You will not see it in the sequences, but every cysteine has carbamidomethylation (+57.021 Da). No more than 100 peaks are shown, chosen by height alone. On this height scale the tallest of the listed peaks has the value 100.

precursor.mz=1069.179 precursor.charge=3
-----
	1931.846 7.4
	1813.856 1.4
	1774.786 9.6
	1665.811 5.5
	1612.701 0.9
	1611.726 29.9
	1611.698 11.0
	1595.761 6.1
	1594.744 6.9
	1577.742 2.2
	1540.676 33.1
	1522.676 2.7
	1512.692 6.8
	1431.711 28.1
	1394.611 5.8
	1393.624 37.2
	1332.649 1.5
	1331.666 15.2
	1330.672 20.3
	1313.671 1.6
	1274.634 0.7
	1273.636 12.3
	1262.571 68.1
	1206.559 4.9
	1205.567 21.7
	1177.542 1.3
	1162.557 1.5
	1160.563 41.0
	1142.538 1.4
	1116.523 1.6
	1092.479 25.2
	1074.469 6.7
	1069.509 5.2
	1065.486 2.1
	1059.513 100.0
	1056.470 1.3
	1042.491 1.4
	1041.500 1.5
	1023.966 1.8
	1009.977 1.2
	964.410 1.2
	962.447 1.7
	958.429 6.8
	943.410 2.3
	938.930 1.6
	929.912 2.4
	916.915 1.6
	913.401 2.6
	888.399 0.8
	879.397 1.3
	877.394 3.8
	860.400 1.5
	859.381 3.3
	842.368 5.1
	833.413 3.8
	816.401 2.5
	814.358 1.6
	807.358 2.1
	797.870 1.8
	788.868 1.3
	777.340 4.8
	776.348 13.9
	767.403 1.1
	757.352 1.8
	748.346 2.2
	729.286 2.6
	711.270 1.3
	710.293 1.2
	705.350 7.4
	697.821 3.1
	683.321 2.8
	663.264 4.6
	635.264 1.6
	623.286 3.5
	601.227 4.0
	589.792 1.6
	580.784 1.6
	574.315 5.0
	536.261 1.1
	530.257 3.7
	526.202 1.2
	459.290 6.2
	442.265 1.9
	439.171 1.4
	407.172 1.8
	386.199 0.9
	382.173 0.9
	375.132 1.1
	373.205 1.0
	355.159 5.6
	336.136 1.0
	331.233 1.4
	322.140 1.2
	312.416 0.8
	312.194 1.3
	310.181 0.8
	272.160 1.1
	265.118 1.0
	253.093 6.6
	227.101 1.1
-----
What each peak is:
y3 331.233
y4 459.290
y5 574.315
y6 705.350
y7 833.413
y8 962.447
y9 1059.513
y9²⁺ 530.257
y10 1160.563
y10²⁺ 580.784
y11 1273.636
y12 1330.672
y13 1431.711
y14 1594.744
y15 1665.811
b2 253.093
b3 439.171
b4 526.202
b5 663.264
b6 776.348
b7 877.394
b8 964.410
b9 1092.479
b10 1205.567
b11 1262.571
b12 1393.624
b13 1540.676
b14 1611.726
b15 1774.786
y4-NH3 442.265
y7-NH3 816.401
y9-H2O 1041.500
y10-H2O 1142.538
y14-NH3 1577.742
y14-H2O²⁺ 788.868
b7-H2O 859.381
b9-H2O 1074.469
b11-NH3²⁺ 623.286
b13-H2O 1522.676
b14-NH3²⁺ 797.870
b15-NH3²⁺ 879.397
b16-NH3²⁺ 929.912
b17-NH3²⁺ 958.429
b19-NH3²⁺ 1065.486
a5 635.264
a6 748.346
a13 1512.692
internal-PE 227.101
internal-YT 265.118
internal-TGL 272.160
internal-YTG 322.140
internal-GMF 336.136
internal-PEQ 355.159
internal-TGLT 373.205
internal-QMD 375.132
internal-FAY 382.173
internal-SQIG 386.199
internal-GMFA 407.172
internal-PEQMD 601.227
internal-PEQMDQ 729.286
y11 13C 1274.634
y12 13C 1331.666
Candidates, best first: {"HDWSHITSQIGMFAYTGLTPEQMDQLAK": "high"}
Mods: none
Bonds covered: 24 of 27
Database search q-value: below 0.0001
Source protein: Aspartate aminotransferase (SMACR_08142, A0A8S8ZH96)
Protein positions: 370-397
Neutral mass: 3204.515 Da
Order not fixed by the main ion series: H1-D2, L26-K28

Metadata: The sample is from Sordaria macrospora. Recorded for this sample: strain: R19027 (wild type); genotype: wild type; genome: PRJNA391581; material: mycelium; time: 7 days; medium: BMM liquid medium; method: trypsin digestion, pH 8. Enzyme: trypsin.